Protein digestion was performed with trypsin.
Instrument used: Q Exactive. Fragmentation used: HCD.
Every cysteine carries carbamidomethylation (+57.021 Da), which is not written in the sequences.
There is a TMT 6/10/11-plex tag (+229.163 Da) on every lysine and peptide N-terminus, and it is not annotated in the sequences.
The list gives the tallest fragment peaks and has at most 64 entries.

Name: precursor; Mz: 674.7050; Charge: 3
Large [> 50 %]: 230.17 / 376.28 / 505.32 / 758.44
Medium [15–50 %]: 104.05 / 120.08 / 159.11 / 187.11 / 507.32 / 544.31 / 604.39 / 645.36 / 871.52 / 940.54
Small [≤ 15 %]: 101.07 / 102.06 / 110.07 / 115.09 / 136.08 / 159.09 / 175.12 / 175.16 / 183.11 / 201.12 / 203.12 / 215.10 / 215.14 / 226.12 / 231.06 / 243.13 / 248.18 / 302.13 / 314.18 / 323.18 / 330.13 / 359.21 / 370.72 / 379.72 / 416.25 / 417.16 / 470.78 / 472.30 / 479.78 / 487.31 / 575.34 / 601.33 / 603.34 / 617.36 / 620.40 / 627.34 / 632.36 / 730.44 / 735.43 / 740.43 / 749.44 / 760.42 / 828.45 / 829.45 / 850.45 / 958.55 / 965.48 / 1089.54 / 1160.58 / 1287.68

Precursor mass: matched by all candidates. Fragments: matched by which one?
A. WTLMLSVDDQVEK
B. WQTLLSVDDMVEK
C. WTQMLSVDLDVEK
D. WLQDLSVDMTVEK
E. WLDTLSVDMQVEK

It's B: WQTLLSVDDMVEK. Matched fragment ions of the b and y series: 4 for A, 13 for B, 5 for C, 4 for D and 4 for E.

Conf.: confident
Peaks accounted for: y1+ 376.28, y2+ 505.32, y3+ 604.39, y4+ 735.43, y5+ 850.45, y6+ 965.48, b1+ 416.25, b2+ 544.31, b3+ 645.36, b4+ 758.44, b5+ 871.52, b6+ 958.55, b9+ 1287.68, y2-H2O+ 487.31, y4-H2O++ 359.21, b3-H2O+ 627.34, b4-H2O+ 740.43, b6-H2O+ 940.54, a3+ 617.36, a4+ 730.44, internal SV-CO 159.11, internal LS-H2O 183.11, internal SV 187.11, internal LS 201.12, internal VD 215.10, internal TL 215.14, internal DD 231.06, internal SVD 302.13, internal VDD 330.13, internal SVDD 417.16, imm(Q) 101.07, imm(E) 102.06, imm(M) 104.05, imm(W) 159.09, cleaved tag 230.17